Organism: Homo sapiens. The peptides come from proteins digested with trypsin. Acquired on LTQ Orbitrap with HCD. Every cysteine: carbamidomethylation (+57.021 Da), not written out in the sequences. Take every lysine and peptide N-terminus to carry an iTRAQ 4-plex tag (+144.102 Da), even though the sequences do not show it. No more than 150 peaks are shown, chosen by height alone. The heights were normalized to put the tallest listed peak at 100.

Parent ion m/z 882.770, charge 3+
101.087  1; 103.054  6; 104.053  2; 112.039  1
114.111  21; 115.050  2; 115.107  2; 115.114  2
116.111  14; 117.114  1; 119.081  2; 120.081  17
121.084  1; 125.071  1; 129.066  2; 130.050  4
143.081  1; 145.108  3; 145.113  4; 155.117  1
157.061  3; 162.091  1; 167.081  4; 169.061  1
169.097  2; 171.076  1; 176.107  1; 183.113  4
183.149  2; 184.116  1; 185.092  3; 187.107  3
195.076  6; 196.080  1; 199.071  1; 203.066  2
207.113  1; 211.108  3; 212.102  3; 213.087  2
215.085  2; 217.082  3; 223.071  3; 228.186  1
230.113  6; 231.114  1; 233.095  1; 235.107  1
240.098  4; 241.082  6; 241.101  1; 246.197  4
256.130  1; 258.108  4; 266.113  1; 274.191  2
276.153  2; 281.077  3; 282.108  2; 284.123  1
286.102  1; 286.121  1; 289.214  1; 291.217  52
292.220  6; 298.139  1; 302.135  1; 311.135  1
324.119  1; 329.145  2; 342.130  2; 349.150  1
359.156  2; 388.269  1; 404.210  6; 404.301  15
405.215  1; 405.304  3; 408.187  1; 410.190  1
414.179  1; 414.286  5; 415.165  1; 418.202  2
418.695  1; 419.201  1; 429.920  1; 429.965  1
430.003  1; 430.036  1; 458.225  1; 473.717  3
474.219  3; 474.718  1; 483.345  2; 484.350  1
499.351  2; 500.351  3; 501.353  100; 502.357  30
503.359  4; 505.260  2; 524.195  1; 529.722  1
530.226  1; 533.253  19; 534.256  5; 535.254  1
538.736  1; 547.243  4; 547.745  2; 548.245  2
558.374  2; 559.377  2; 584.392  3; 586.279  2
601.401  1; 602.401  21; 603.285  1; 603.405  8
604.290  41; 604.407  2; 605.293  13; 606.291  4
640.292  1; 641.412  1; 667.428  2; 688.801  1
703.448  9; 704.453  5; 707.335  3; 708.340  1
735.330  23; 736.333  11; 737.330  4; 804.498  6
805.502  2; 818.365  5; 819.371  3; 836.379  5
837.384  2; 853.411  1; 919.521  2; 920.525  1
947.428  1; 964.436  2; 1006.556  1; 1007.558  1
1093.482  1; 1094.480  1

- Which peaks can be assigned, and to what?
  m/z 291.217: y1
m/z 404.301: y2
m/z 501.353: y3
m/z 602.401: y4
m/z 703.448: y5
m/z 804.498: y6
m/z 919.521: y7
m/z 1006.556: y8
m/z 276.153: b1
m/z 404.210: b2
m/z 533.253: b3
m/z 604.290: b4
m/z 735.330: b5
m/z 836.379: b6
m/z 964.436: b7
m/z 1093.482: b8
m/z 274.191: y1-NH3
m/z 483.345: y3-H2O
m/z 584.392: y4-H2O
m/z 586.279: b4-H2O
m/z 818.365: b6-H2O
m/z 505.260: a3
m/z 707.335: a5
m/z 169.097: internal VS-H2O
m/z 187.107: internal VS
m/z 199.071: internal DT-H2O
m/z 203.066: internal SD
m/z 207.113: internal FS-CO
m/z 212.102: internal TQ-H2O
m/z 215.085: internal MT-H2O
m/z 217.082: internal DT
m/z 230.113: internal TQ
m/z 233.095: internal MT
m/z 235.107: internal FS
m/z 240.098: internal QE-H2O
m/z 258.108: internal QE
m/z 284.123: internal VSD-H2O
m/z 302.135: internal VSD
m/z 311.135: internal QEA-H2O
m/z 329.145: internal QEA
m/z 359.156: internal TQE
m/z 458.225: internal TQEV
m/z 104.053: imm M
m/z 120.081: imm F
m/z 145.108: tag ion
m/z 114.111: reporter ion
m/z 115.107: reporter ion
m/z 115.114: reporter ion
m/z 116.111: reporter ion
m/z 117.114: reporter ion
m/z 121.084: imm F 13C
m/z 241.101: internal QE-H2O 13C
m/z 292.220: y1 13C
m/z 405.215: b2 13C
m/z 405.304: y2 13C
m/z 502.357: y3 13C
m/z 503.359: y3 13C2
m/z 534.256: b3 13C
m/z 535.254: b3 13C2
m/z 603.405: y4 13C
m/z 604.407: y4 13C2
m/z 605.293: b4 13C
m/z 606.291: b4 13C2
m/z 704.453: y5 13C
m/z 708.340: a5 13C
m/z 736.333: b5 13C
m/z 737.330: b5 13C2
m/z 805.502: y6 13C
m/z 819.371: b6-H2O 13C
m/z 837.384: b6 13C
m/z 920.525: y7 13C
m/z 1007.558: y8 13C
m/z 1094.480: b8 13C

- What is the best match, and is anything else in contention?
  MQEAMTQEVSDVFSDTTTPIK (99%)

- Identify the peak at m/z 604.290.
  m/z 604.290 is identified as b4, representing the first 4 residues (MQEA), charge 1+.

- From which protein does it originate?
  Vinculin (VCL, P18206), residues 587 to 607.

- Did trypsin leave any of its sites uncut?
  None present.

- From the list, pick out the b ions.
  b1, b2, b3, b4, b5, b6, b7 and b8.